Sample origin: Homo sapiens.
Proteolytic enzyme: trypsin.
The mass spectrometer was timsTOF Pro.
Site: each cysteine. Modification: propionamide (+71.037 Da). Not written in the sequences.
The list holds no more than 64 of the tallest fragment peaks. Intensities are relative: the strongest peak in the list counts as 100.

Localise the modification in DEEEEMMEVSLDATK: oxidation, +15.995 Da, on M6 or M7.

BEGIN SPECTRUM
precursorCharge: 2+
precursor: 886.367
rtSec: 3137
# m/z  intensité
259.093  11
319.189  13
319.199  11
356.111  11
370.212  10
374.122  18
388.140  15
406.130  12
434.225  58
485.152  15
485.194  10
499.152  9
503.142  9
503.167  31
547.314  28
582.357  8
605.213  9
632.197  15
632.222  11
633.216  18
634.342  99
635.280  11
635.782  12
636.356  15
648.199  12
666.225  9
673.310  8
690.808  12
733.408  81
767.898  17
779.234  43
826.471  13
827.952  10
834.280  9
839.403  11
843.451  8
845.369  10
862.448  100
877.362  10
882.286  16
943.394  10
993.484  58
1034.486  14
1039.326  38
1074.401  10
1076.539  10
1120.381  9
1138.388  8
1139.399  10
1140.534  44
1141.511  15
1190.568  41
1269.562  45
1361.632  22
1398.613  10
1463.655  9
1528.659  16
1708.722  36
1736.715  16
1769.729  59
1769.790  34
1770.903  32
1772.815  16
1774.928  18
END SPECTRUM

Ion evidence (b6 at 779.234 and y9 at 993.484) fits M6, not M7. site: M6 | peptide: DEEEEM(+15.99)MEVSLDATK.

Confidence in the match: 99%
Explained peaks: y3 = 319.199 | y4 = 434.225 | y5 = 547.314 | y6 = 634.342 | y7 = 733.408 | y8 = 862.448 | y9 = 993.484 | y10 = 1140.534 | y11 = 1269.562 | y11++ = 635.280 | y12 = 1398.613 | b3 = 374.122 | b4 = 503.167 | b5 = 632.197 | b6 = 779.234 | b8 = 1039.326 | b9 = 1138.388 | y12-H2O++ = 690.808 | y13-CH4SO = 1463.655 | b3-H2O = 356.111 | b4-H2O = 485.152 | b9-H2O = 1120.381 | precursor-H2O++ = 877.362 | int. EE = 259.093 | int. EEM(+15.99) = 406.130 | y11++ M+1 = 635.782 | b9 M+1 = 1139.399